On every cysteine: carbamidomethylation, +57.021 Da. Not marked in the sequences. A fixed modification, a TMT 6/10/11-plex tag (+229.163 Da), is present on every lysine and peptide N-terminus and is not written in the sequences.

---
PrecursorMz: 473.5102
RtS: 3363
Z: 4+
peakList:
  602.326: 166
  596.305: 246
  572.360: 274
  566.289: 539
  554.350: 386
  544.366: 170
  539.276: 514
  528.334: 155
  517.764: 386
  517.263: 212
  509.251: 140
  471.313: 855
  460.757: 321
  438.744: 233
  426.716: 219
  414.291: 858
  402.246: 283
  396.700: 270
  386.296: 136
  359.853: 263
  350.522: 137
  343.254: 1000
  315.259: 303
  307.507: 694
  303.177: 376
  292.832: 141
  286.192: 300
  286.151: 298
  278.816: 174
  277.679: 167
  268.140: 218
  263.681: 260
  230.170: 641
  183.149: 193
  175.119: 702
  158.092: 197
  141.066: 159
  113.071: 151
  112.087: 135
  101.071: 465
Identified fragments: 101.071 imm(Q), 112.087 imm(R-NH3), 158.092 y1-NH3, 175.119 y1, 230.170 intact tag, 286.151 y2-NH3, 303.177 y2, 315.259 a1, 343.254 b1, 386.296 a2, 402.246 y3, 414.291 b2, 471.313 b3, 544.366 a4, 554.350 b4-H2O, 572.360 b4, 596.305 y10²⁺, 602.326 y5
Interpretation: LAGTQPLEVLEAVQR + a calcium ion in place of two protons (+37.947 Da) (site open) 90%

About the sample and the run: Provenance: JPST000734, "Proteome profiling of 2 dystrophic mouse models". organism=Mus musculus. Digestion: trypsin. Instrument = Q Exactive; fragmentation = HCD.